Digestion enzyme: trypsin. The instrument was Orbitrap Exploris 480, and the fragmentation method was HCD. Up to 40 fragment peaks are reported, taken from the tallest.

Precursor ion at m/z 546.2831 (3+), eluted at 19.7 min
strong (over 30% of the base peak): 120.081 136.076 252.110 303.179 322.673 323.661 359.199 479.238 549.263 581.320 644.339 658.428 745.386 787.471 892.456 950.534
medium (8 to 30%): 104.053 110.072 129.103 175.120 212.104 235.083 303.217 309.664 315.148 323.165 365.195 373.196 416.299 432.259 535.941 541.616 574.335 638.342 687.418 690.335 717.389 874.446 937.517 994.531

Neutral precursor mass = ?
From (m/z − 1.00728) × 3 we get 1635.827 Da.

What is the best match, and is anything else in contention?
MFRNPVFTPDEKR
Chance of being right: 99%

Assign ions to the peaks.
644.339 [y5], 892.456 [b7], 549.263 [b4], 745.386 [b6], 322.673 [y5++], 120.081 [immonium F], 323.661 [b5++], 175.120 [y1], 315.148 [b5-NH3++], 432.259 [y3], 104.053 [immonium M], 212.104 [internal NP], 373.196 [b6++], 303.217 [y2], 717.389 [a6], 874.446 [b7-H2O]